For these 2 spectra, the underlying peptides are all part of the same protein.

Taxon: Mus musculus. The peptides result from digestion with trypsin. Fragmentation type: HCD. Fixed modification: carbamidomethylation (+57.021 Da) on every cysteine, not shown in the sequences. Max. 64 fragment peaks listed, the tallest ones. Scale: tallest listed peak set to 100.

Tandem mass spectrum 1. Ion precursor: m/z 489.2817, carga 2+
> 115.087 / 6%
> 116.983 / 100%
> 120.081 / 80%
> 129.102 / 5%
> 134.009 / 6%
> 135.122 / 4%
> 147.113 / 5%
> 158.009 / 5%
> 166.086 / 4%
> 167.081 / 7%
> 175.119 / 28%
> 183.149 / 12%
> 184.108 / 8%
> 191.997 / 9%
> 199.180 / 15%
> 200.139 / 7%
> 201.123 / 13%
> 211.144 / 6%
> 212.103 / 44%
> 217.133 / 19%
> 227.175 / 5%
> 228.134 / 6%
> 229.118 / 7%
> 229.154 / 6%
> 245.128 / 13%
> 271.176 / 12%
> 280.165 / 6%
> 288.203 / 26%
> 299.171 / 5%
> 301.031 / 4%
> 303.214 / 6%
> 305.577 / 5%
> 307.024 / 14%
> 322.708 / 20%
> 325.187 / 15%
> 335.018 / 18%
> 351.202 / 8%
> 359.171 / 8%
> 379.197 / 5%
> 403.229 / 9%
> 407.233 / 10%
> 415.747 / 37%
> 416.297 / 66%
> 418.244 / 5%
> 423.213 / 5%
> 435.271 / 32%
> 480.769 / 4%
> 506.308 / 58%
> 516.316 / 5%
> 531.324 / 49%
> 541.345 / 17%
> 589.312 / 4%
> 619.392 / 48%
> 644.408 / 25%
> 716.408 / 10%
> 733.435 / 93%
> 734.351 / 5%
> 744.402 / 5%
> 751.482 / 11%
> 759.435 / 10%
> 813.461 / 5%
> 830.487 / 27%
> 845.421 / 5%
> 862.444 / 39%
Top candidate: FPNLAFIR
Match confidence: 99%
Could also be: n/a
Labelled peaks:
175.119  y1
288.203  y2
435.271  y3
506.308  y4
619.392  y5
733.435  y6
830.487  y7
415.747  y7(2+)
245.128  b2
359.171  b3
271.176  y2-NH3
418.244  y3-NH3
716.408  y6-NH3
813.461  y7-NH3
407.233  y7-NH3(2+)
217.133  a2
480.769  p-NH3(2+)
184.108  internal PN-CO
200.139  internal NL-CO
212.103  internal PN
228.134  internal NL
299.171  internal NLA
325.187  internal PNL
120.081  imm F

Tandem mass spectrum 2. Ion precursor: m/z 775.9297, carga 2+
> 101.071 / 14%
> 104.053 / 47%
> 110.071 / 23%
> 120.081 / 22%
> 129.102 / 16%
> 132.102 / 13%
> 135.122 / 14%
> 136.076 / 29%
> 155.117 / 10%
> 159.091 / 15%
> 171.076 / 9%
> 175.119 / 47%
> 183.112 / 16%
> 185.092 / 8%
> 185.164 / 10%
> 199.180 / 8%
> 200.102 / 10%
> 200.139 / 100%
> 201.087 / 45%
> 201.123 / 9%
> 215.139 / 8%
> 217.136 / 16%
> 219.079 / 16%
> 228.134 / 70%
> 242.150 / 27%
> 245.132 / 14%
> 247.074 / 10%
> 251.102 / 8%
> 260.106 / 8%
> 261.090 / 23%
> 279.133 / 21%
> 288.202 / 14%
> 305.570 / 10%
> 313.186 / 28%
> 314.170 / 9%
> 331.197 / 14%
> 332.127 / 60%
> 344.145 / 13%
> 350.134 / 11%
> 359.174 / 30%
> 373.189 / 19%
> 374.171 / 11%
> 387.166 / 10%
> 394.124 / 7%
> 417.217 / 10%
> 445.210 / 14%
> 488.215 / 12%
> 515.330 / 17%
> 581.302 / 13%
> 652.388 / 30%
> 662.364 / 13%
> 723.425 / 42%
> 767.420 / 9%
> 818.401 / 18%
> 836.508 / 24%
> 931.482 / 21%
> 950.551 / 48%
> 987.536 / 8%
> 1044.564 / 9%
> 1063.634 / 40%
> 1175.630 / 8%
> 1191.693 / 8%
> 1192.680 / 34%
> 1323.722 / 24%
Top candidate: NLMQ[Deamidated]LNLAHNILR
Match confidence: 99%
Could also be: n/a
Labelled peaks:
175.119  y1
288.202  y2
515.330  y4
652.388  y5
723.425  y6
836.508  y7
950.551  y8
1063.634  y9
1192.680  y10
1323.722  y11
662.364  y11(2+)
228.134  b2
359.174  b3
488.215  b4
200.139  a2
767.420  p-NH3(2+)
217.136  internal LM-CO
245.132  internal LM
261.090  internal MQ[Deamidated]
374.171  internal LMQ[Deamidated]
104.053  imm M
110.071  imm H

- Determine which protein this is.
  Prolargin (Prelp, Q9JK53).

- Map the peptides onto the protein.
  NLMQLNLAHNILR (218-230), FPNLAFIR (261-268).

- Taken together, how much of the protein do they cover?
  6%, that is 21 of 378 residues.